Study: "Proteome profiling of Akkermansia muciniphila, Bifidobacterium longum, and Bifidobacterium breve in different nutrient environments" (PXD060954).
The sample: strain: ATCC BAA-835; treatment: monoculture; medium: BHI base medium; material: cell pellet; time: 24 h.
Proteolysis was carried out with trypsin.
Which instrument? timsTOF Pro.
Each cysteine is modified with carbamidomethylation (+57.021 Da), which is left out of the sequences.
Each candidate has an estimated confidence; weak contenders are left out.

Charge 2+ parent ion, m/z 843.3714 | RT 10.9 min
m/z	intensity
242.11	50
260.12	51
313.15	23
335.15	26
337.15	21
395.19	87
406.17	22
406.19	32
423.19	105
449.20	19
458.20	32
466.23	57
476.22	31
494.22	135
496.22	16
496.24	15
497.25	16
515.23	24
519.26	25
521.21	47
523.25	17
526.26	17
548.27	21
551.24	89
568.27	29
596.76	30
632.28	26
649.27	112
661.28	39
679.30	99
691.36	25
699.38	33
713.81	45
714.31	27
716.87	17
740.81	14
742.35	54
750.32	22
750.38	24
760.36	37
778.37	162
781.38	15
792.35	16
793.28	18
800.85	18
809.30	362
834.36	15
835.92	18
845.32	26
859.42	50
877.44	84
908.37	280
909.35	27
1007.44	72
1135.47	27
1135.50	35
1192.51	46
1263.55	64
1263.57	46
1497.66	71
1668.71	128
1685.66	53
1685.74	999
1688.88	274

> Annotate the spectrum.
y2+ +CR: 335.15
y3+ +A: 406.19
y4+ +D: 521.21
y5+ +Q: 649.27
y6+ +C: 809.30
y7+ +V: 908.37
y8+ +V: 1007.44
y9+ +Q: 1135.50
y10+ +G: 1192.51
y10++: 596.76
y11+ +A: 1263.55
y11++: 632.28
y12++ +Y: 713.81
y13+ +A: 1497.66
b3+ +STA: 260.12
b4+ +Y: 423.19
b5+ +A: 494.22
b6+ +G: 551.24
b7+ +Q: 679.30
b8+ +V: 778.37
b9+ +V: 877.44
y13-NH3++: 740.81
b3-H2O+: 242.11
b5-H2O+: 476.22
b7-H2O+: 661.28
b8-H2O+: 760.36
b9-H2O+: 859.42
a4+: 395.19
a5+: 466.23
a6+: 523.25
a8+: 750.38
prec-H2O++: 834.36
prec+: 1685.74

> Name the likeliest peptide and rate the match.
STAYAGQVVCQDACR [0.99]

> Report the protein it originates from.
Small ribosomal subunit protein uS11 (rpsK, B2UNG4), residues 112 to 126.

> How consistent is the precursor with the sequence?
A theoretical m/z of 843.3721 puts the error at -0.9 ppm.